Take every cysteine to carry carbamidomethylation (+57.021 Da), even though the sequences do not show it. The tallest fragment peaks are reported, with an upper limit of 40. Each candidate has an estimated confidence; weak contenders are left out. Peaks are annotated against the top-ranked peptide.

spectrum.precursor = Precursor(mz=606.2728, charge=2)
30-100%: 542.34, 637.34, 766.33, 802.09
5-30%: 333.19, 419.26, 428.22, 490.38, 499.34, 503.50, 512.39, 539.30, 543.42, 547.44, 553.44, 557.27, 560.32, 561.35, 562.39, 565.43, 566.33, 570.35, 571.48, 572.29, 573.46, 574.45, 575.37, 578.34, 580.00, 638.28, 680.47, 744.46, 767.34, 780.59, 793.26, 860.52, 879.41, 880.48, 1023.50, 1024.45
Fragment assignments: y4 = 419.26 | y5 +M[Oxidation] = 566.33 | y6 +A = 637.34 | y7 +E = 766.33 | y8 +L = 879.41 | y10 +GS = 1023.50 | y10^2 = 512.39 | b4 = 333.19 | b8 = 793.26 | b5-18 = 428.22 | b6-18 = 557.27 | y6 M+1 = 638.28 | y7 M+1 = 767.34 | y10 M+1 = 1024.45
Candidate peptides:
1. GMGSLEAM[Oxidation]SQGK (very high)
Theoretical neutral mass: 1210.5322 Da
Error: -1.0 ppm
Explained intensity: 46%
Source protein: Inosine-5'-monophosphate dehydrogenase (TCDM_09871, V5BDG8)
Residues: 407-418
Organism: Trypanosoma cruzi
Neutral mass: 1210.531 Da
Order taken from the database: G1-M2, G3-S4, S9-K12

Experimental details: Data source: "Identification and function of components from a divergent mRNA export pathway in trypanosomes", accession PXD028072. The sample was taken from Trypanosoma cruzi Dm28c. The proteins underwent trypsin digestion. These spectra were measured on LTQ Orbitrap XL ETD. Low-resolution MS/MS; allow 0.5 m/z on fragment masses.